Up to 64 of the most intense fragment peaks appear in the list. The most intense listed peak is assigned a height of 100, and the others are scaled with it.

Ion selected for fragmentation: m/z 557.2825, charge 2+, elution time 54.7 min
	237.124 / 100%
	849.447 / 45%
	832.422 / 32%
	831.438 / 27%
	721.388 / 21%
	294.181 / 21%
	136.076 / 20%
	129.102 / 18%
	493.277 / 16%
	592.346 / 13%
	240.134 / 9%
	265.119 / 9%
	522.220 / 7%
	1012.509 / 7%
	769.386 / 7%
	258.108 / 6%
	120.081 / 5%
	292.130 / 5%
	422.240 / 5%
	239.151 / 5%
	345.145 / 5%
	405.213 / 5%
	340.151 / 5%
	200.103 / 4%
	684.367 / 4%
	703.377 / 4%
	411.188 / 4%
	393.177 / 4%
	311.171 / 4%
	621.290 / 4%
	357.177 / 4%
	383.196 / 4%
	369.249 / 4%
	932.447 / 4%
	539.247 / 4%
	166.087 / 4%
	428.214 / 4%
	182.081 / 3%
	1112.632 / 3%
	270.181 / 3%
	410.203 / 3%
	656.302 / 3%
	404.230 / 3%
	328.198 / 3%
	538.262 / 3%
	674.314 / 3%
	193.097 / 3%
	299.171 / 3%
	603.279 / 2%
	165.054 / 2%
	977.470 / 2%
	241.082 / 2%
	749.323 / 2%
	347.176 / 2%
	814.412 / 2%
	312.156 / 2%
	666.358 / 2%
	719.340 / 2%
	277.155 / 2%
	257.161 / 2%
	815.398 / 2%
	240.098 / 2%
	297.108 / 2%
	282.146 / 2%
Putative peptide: TYQEVAQKF
Probability: 99%
Modified residues: none
Chemical formula: C51H76N12O16
Error: +0.2 ppm
Share of listed intensity explained: 76%
Bonds covered: 8 of 8
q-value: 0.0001
Source protein: Adenosine deaminase 2 (ADA2, Q9NZK5)
Protein positions: 268-276
Organism: Homo sapiens
Neutral mass: 1112.550 Da
Order taken from the database: none
Peak identities:
120.081 imm. F
136.076 imm. Y
166.087 y1
200.103 int. AQ
237.124 a2
240.098 int. QE-H2O
257.161 int. QK
258.108 int. QE
265.119 b2
277.155 y2-NH3
292.130 int. YQ
294.181 y2
299.171 int. VAQ
328.198 int. AQK
357.177 int. QEV
393.177 b3
404.230 y3-H2O
405.213 y3-NH3
422.240 y3
428.214 int. QEVA
493.277 y4
522.220 b4
592.346 y5
603.279 b5-H2O
621.290 b5
674.314 b6-H2O
703.377 y6-H2O
721.388 y6
831.438 y7-H2O
832.422 y7-NH3
849.447 y7
1012.509 y8

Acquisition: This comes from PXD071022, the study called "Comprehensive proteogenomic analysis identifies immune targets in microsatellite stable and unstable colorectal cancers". Taxon: Homo sapiens. Sample conditions: material: primary tumor tissue (sigmoid colon); clinical group: colon adenocarcinoma; extract: HLA class I peptides (W6/32 immunoprecipitation). The peptides were measured without protease digestion. Run on Orbitrap Ascend.